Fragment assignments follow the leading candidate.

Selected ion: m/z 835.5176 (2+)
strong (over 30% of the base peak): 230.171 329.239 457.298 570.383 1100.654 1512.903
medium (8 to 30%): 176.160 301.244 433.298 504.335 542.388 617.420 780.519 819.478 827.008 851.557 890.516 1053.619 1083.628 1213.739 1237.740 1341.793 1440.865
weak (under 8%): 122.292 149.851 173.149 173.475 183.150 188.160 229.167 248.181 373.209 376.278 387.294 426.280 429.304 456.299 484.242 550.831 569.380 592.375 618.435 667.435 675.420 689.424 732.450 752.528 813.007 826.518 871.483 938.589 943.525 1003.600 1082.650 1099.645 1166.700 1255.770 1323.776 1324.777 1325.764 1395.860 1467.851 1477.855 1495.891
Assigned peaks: no ion series assigned
Candidates, best first: unknown
Measured neutral mass: 1669.021 Da

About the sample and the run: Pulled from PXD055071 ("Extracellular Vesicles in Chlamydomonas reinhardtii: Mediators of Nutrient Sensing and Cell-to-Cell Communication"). The material is from Chlamydomonas reinhardtii. Sample details: material: extracellular vesicles from culture medium. The peptides come from proteins digested with trypsin. Fragmentation: HCD; instrument: Orbitrap Fusion.